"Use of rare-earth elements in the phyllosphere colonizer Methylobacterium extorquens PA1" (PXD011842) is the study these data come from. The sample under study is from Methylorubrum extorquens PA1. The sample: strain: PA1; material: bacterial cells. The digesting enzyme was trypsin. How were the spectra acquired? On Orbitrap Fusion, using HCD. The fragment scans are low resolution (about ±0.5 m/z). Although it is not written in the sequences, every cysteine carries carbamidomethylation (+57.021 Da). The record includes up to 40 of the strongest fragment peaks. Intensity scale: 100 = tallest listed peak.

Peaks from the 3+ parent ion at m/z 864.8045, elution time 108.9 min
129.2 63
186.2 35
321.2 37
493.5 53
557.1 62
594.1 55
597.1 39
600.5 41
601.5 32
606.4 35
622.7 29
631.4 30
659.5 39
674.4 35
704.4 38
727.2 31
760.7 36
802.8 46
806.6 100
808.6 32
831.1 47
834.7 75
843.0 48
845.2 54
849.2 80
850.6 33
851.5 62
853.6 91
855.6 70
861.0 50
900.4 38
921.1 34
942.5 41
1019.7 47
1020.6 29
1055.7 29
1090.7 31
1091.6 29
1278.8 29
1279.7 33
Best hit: KIGFEVLIETALGMANVEAIATSSK - 90%
Formula: C115H194N28O37S | Matched intensity: 25% | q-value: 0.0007 | Protein match: CoA ester lyase (mclA, P71503) | Residues the ladder does not order: K1-V6, L7-L12, G13-M14, N16-V17, E18-A19, A21-T22, S23-K25
Explained peaks: {"806.6": "y8", "129.2": "y1-H2O", "493.5": "y5", "1019.7": "y10", "321.2": "y3", "606.4": "y6", "674.4": "b6", "1090.7": "y11", "1278.8": "y13", "1020.6": "y10+i"}